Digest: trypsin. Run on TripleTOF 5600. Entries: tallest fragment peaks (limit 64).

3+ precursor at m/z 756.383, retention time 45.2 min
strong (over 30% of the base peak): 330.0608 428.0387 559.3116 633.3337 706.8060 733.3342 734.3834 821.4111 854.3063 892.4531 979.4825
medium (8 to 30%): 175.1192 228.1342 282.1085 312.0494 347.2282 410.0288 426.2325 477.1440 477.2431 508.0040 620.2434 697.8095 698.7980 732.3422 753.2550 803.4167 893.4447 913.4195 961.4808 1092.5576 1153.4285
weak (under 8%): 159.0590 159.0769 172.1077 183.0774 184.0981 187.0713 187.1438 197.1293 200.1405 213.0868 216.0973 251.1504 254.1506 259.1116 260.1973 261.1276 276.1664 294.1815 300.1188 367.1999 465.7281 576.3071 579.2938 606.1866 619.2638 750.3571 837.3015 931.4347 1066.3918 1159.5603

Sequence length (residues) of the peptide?
Length: 22 residues.

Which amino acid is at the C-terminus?
R, arginine.

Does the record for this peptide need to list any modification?
None to report.

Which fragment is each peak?
internal-SA = 159.0769; a2 = 172.1077; y1 = 175.1192; b2-NH3 = 183.0774; internal-LN-CO = 200.1405; internal-NT = 216.0973; internal-LN = 228.1342; internal-HL = 251.1504; y2 = 276.1664; internal-PTLN = 426.2325; b9-H2O²⁺ = 465.7281; y4 = 477.2431; y5 = 576.3071; b11-H2O²⁺ = 579.2938; b6-H2O = 619.2638; b6-NH3 = 620.2434; y6 = 633.3337; b7-H2O = 732.3422; b7-NH3 = 733.3342; y7 = 734.3834; b7 = 750.3571; y8 = 821.4111; y9 = 892.4531; b9-NH3 = 931.4347; y10-H2O = 961.4808; y10 = 979.4825; y11 = 1092.5576

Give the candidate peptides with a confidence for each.
QAQDGHLPTLNLSASTGVSNTR [very high, 99%]

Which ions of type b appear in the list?
b7.

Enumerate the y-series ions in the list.
y1, y2, y4, y5, y6, y7, y8, y9, y10 and y11.